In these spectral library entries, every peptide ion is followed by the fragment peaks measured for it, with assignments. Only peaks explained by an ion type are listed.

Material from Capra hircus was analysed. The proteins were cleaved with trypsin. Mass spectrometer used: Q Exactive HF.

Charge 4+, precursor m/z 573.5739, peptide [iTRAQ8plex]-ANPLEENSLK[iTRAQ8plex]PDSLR
102.0549 0.06 immonium E, 158.0924 0.02 y1-NH3, 175.1189 0.11 y1, 183.1491 0.10 int(PL-CO), 211.1442 0.03 int(PL), 213.0871 0.02 int(PD), 231.0979 0.02 int(EE-CO), 241.0819 0.02 int(EE-H2O), 259.0926 0.02 int(EE), 300.1192 0.03 int(PDS),
340.1878 0.02 int(PLE), 348.2507 0.02 a1, 375.2352 0.21 y3, 376.2448 0.23 b1, 445.2669 0.05 y9+++, 462.2939 0.07 a2, 490.2881 1.00 b2, 510.3090 0.04 y6++, 566.8512 0.03 y7++, 570.2889 0.04 y5-NH3,
587.3158 0.31 y5, 610.3666 0.04 y8++, 667.3894 0.04 y9++, 700.4244 0.03 b4, 722.9057 0.02 y10-H2O++, 731.9088 0.04 y10++, 787.4265 0.03 y11-H2O++, 796.4312 0.06 y11++, 829.4706 0.03 b5, 1019.6105 0.03 y6
Confidence: 99%

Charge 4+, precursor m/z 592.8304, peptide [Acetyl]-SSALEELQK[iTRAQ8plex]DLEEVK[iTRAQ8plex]
101.0711 0.11 immonium Q, 102.0551 0.46 a1, 199.0715 0.47 b2-H2O, 215.1401 0.26 int(LE-CO), 217.0814 0.13 b2, 243.1340 0.32 int(LE), 259.0939 0.27 int(EE), 260.1232 0.09 a3, 270.1086 0.69 b3-H2O, 288.1196 0.59 b3,
305.2104 0.15 cleaved tag, 372.1787 0.18 int(LEE), 401.2031 0.21 b4, 451.3141 1.00 y1, 530.2454 0.12 b5, 548.3312 0.31 int(K[iTRAQ8plex]D), 550.3865 0.22 y2, 661.4175 0.08 y3-H2O, 676.3900 0.18 int(QK[iTRAQ8plex]D), 679.4236 0.18 y3,
790.4562 0.11 y4-H2O, 808.4671 0.12 y4
Confidence: 99%

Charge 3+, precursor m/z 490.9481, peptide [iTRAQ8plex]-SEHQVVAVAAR
101.0709 0.25 immonium Q, 102.0548 0.02 immonium E, 110.0712 1.00 immonium H, 112.0869 0.03 immonium R-NH3, 143.0817 0.02 int(AA), 143.1176 0.03 int(VA-CO), 158.0924 0.10 y1-NH3, 171.1129 0.09 int(VA), 171.1492 0.02 int(VV-CO), 175.1189 0.23 y1,
199.1441 0.04 int(VV), 200.1390 0.05 int(QV-CO), 228.1333 0.02 int(QV), 229.1294 0.08 y2-NH3, 242.1500 0.05 int(AVA), 246.1570 0.02 y2, 266.1250 0.04 int(HQ), 270.1813 0.11 int(VVA), 300.1667 0.10 y3-NH3, 313.1862 0.03 int(AVAA),
317.1930 0.05 y3, 320.6697 0.04 b3-H2O++, 329.6749 0.22 b3++, 392.2408 0.14 b1, 393.7040 0.29 b4++, 398.2423 0.03 int(QVVA), 399.2359 0.03 y4-NH3, 416.2615 0.07 y4, 443.2391 0.04 b5++, 470.2691 0.03 y5-NH3,
487.2987 0.23 y5, 493.2883 0.14 a2, 503.2721 0.08 b2-H2O, 521.2832 0.47 b2, 586.3669 0.34 y6, 630.3469 0.11 a3, 658.3423 0.19 b3, 685.4359 0.22 y7, 796.4677 0.07 y8-NH3, 813.4932 0.09 y8
Confidence: 99%